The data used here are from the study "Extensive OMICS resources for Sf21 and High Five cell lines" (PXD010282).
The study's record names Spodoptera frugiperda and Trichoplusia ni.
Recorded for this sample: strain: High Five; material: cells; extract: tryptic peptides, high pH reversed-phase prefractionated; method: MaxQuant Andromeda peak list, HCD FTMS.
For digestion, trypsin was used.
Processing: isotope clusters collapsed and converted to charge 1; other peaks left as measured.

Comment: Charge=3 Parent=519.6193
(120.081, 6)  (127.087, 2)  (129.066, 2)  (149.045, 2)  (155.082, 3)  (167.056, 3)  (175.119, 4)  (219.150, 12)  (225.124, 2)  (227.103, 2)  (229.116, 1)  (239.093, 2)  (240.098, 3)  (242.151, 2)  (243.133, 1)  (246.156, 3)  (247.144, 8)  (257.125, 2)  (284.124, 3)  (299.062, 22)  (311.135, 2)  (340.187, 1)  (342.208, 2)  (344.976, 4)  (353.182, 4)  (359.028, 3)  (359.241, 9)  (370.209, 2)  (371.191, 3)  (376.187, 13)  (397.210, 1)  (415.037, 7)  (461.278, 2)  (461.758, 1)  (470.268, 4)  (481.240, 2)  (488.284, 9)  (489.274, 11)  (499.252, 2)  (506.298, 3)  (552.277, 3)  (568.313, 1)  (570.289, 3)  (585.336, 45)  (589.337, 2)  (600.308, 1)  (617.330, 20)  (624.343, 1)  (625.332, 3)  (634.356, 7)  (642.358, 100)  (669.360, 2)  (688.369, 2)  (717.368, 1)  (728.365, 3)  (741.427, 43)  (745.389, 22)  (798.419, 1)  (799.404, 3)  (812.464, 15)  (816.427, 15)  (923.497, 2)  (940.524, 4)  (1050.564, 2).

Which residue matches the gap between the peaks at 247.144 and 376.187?
A residue mass of 129.043, that of glutamate (E), matches the observed gap of 129.043.

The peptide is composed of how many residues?
Number of residues: 14.

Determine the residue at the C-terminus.
The residue is arginine (R).

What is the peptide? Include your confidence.
FVELQQAVGPELAR
Confidence: 0.99

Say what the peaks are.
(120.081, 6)[Imm-F]  (127.087, 2)[int. GP-CO]  (129.066, 2)[?]  (149.045, 2)[?]  (155.082, 3)[int. GP]  (167.056, 3)[?]  (175.119, 4)[y1]  (219.150, 12)[a2]  (225.124, 2)[int. EL-H2O]  (227.103, 2)[int. PE]  (229.116, 1)[?]  (239.093, 2)[?]  (240.098, 3)[?]  (242.151, 2)[int. LQ]  (243.133, 1)[int. EL]  (246.156, 3)[y2]  (247.144, 8)[b2]  (257.125, 2)[int. QQ]  (284.124, 3)[int. GPE]  (299.062, 22)[?]  (311.135, 2)[?]  (340.187, 1)[int. PEL]  (342.208, 2)[?]  (344.976, 4)[?]  (353.182, 4)[int. ELQ-H2O]  (359.028, 3)[?]  (359.241, 9)[y3]  (370.209, 2)[int. LQQ]  (371.191, 3)[int. ELQ]  (376.187, 13)[b3]  (397.210, 1)[int. GPEL]  (415.037, 7)[?]  (461.278, 2)[a4]  (461.758, 1)[y9-H2O++]  (470.268, 4)[?]  (481.240, 2)[?]  (488.284, 9)[y4]  (489.274, 11)[b4]  (499.252, 2)[int. ELQQ]  (506.298, 3)[?]  (552.277, 3)[?]  (568.313, 1)[y5-NH3]  (570.289, 3)[?]  (585.336, 45)[y5]  (589.337, 2)[a5]  (600.308, 1)[b5-NH3]  (617.330, 20)[b5]  (624.343, 1)[y6-H2O]  (625.332, 3)[y6-NH3]  (634.356, 7)[?]  (642.358, 100)[y6]  (669.360, 2)[?]  (688.369, 2)[?]  (717.368, 1)[?]  (728.365, 3)[b6-NH3]  (741.427, 43)[y7]  (745.389, 22)[b6]  (798.419, 1)[b7-H2O]  (799.404, 3)[b7-NH3]  (812.464, 15)[y8]  (816.427, 15)[b7]  (923.497, 2)[y9-NH3]  (940.524, 4)[y9]  (1050.564, 2)[y10-H2O].

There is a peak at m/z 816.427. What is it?
mz=816.427; ion=b7; description=the first 7 residues (FVELQQA), charge 1+